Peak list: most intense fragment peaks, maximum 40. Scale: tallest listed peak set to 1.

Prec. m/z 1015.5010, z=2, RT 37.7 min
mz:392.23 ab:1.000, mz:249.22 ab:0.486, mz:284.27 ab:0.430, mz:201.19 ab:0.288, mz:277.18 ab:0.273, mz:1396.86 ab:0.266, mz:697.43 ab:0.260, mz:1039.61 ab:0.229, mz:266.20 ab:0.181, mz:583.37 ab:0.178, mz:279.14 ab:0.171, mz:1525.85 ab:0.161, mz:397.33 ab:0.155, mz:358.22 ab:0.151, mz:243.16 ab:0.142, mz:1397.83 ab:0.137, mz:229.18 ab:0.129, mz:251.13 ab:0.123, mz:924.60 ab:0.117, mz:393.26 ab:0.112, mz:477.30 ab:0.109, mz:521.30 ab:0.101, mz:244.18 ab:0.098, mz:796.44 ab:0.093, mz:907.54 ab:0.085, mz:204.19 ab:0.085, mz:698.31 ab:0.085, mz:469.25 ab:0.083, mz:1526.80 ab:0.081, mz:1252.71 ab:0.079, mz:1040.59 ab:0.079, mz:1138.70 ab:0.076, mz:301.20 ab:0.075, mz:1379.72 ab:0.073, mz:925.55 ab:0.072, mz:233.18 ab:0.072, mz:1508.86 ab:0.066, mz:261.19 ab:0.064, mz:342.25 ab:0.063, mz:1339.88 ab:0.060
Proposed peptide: LYDIEGSNVDQVNWLHK, confident, 99%
Formula: C91H136N24O29; Monoisotopic mass: 2028.9905 Da; Error: -1.5 ppm; Matched intensity: 75%; Bond coverage: 14 of 16; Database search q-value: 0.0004; Cleavage: one end was not made by the enzyme
Fragment assignments: 284.27 y2 | 397.33 y3 | 583.37 y4 | 697.43 y5 | 796.44 y6 | 924.60 y7 | 1039.61 y8 | 1138.70 y9 | 1252.71 y10 | 1339.88 y11 | 1396.86 y12 | 1525.85 y13 | 277.18 b2 | 392.23 b3 | 266.20 y2-H2O | 907.54 y7-NH3 | 1379.72 y12-NH3 | 1508.86 y13-NH3 | 249.22 a2 | 477.30 a4 | 393.26 b3 isotope | 698.31 y5 isotope | 925.55 y7 isotope | 1040.59 y8 isotope | 1397.83 y12 isotope | 1526.80 y13 isotope

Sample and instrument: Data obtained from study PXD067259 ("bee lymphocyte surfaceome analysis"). The specimen is from Apis mellifera. Recorded for this sample: material: hemocytes; extract: cell-surface tryptic shaving peptides. The peptides result from digestion with trypsin. Spectra were recorded on Orbitrap Exploris 240 using HCD fragmentation. MS2 resolution: low (0.5 m/z tolerance).